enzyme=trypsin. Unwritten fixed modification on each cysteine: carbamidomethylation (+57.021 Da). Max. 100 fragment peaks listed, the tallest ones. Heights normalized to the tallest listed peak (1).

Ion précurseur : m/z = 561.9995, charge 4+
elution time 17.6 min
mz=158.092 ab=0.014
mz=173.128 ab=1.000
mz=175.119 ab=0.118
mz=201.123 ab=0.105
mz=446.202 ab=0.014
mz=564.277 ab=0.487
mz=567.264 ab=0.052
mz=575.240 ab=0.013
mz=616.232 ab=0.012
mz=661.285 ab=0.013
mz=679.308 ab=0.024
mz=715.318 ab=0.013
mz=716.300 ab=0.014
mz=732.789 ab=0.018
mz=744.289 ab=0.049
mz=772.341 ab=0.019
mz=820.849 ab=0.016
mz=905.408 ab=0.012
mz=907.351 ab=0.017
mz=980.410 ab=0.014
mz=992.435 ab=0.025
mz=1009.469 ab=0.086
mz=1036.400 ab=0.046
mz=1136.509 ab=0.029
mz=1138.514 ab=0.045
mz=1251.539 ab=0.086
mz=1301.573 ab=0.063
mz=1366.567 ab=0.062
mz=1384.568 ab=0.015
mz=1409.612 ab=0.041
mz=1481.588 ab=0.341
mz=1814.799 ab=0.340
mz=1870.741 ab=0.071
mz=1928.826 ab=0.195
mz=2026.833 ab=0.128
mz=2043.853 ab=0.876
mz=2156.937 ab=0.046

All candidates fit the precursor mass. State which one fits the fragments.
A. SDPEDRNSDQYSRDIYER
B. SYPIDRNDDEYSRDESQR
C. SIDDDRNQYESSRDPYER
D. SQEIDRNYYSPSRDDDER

C, that is, SIDDDRNQYESSRDPYER.

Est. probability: 0.99
Marked peaks:
- a2, 173.128
- y4, 564.277
- y14, 1814.799
- y16-18, 2026.833
- y1, 175.119
- b2, 201.123
- y8, 1009.469
- y10, 1301.573
- y13^3, 567.264
- y9, 1138.514
- y8-17, 992.435
- y5, 679.308
- y12^2, 772.341
- y1-17, 158.092
- int SSRD, 446.202
- y11^2, 715.318
- y7-17, 905.408